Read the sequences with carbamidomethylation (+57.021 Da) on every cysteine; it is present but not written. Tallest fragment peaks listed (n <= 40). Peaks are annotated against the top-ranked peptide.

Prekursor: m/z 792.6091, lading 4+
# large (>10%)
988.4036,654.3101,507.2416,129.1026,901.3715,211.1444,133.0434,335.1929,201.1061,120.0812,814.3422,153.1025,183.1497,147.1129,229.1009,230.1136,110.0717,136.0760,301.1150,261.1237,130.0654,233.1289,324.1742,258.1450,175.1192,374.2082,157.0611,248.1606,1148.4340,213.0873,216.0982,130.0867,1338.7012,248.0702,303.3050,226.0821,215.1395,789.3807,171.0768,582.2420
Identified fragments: {"y1 +K": 147.1129, "y2 +T": 248.1606, "y3 +S": 335.1929, "y5 +GD": 507.2416, "y6 +F": 654.3101, "y7 +C": 814.3422, "y8 +S": 901.3715, "y9 +S": 988.4036, "y10 +C": 1148.4340, "b2 +LP": 211.1444, "y1-H2O": 129.1026, "y1-NH3": 130.0867, "b3-H2O": 324.1742, "a2": 183.1497, "int(PM-CO)": 201.1061, "int(NT)": 216.0982, "int(PM)": 229.1009, "int(PY-CO)": 233.1289, "int(CS)": 248.0702, "int(PY)": 261.1237, "int(PYL)": 374.2082, "immonium H": 110.0717, "immonium F": 120.0812, "immonium C(cam)": 133.0434, "immonium Y": 136.0760}
Proposed sequence: LPMPYLKDELHHSGWNTCSSCFGDSTK
Reliability: 0.90
Other contenders: none
Modifications: only the fixed ones
Elemental formula: C137H203N37O44S3
Mass error: +4.0 ppm
Bond coverage: 10 of 26
Observed mass: 3166.407 Da
Order not fixed by the main ion series: L1-P2, M3-T17, G23-D24

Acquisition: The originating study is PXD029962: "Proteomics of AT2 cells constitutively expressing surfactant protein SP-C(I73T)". The sample was sourced from Mus musculus. Sample details: strain: C57BL/6J; material: isolated lung alveolar type 2 cells; genotype: wild type (WT/CreERT). Proteins were cut into peptides with trypsin. MS instrument: Q Exactive HF | fragmentation: HCD.